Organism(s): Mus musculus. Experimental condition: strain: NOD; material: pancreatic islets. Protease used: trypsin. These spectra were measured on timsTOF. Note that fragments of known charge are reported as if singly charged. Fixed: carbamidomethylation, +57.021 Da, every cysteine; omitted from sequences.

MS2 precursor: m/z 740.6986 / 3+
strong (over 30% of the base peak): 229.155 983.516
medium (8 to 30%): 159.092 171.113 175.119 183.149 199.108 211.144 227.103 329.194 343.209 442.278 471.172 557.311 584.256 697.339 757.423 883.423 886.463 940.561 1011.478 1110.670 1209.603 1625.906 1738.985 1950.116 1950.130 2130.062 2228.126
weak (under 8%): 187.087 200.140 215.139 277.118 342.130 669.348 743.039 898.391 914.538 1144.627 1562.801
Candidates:
1. IPEDEIWQPEPESLDVPAR 0.99
Modifications: none
Calculated monoisotopic mass: 2219.0746 Da
Error: -0.3 ppm
Share of listed intensity explained: 63%
Species: Mus musculus
Precursor neutral mass: 2219.074 Da
Peak identities: 159.092 imm W; 175.119 y1; 183.149 a2; 199.108 int. PE-CO; 211.144 b2; 227.103 int. PE; 342.130 int. PED; 343.209 y3; 442.278 y4; 471.172 int. PEDE; 557.311 y5; 584.256 b5; 669.348 a6; 697.339 b6; 757.423 y7; 883.423 b7; 886.463 y8; 983.516 y9; 1011.478 b8; 1209.603 y11